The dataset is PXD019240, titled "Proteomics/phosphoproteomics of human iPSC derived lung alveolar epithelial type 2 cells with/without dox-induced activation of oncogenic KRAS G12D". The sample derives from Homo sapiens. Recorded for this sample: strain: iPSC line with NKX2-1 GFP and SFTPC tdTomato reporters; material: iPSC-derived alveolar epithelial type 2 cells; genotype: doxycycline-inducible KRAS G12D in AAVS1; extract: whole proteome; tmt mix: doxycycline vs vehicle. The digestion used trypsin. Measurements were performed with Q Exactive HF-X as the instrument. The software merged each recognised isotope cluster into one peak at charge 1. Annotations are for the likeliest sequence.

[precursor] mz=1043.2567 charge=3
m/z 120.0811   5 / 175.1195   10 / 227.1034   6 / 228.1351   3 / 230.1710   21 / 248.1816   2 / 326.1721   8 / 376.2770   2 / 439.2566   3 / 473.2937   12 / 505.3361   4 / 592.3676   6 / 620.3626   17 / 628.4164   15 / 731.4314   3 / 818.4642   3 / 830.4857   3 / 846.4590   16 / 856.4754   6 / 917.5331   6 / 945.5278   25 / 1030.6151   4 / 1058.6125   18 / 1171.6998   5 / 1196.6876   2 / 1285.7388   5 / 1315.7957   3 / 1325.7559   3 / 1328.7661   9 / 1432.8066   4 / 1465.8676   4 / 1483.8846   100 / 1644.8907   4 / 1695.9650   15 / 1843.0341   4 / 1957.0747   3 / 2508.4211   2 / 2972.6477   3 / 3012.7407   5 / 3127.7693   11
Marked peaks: 175.1195 (y1 +R) | 628.4164 (y5) | 1315.7957 (y9) | 1483.8846 (y11 +PA) | 1695.9650 (y13 +PD) | 1843.0341 (y14 +F) | 1957.0747 (y15 +N) | 2508.4211 (y20) | 3012.7407 (y22 +K[+229.1629]F) | 473.2937 (b2 +DK[+229.1629]) | 620.3626 (b3 +F) | 846.4590 (b5 +PE) | 945.5278 (b6 +V) | 1058.6125 (b7 +I) | 1171.6998 (b8 +I) | 1285.7388 (b9 +N) | 1432.8066 (b10 +F) | 1644.8907 (b12 +PD) | 1465.8676 (y11-H2O) | 592.3676 (a3) | 818.4642 (a5) | 917.5331 (a6) | 1030.6151 (a7) | 3127.7693 (precursor) | 227.1034 (int. PE) | 228.1351 (int. IN) | 326.1721 (int. PEV) | 439.2566 (int. PEVI) | 505.3361 (int. K[+229.1629]F) | 731.4314 (int. K[+229.1629]FPE) | 856.4754 (int. PAQK[+229.1629]SD) | 120.0811 (Imm-F) | 230.1710 (tag ion)
Candidate: DK[+229.1629]FPEVIINFPDPAQK[+229.1629]SDIVQLR
Estimated probability: 0.99
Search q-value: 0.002; Order taken from the database: P4-E5, P11-D12, P13-A14, Q15-D18, I19-L22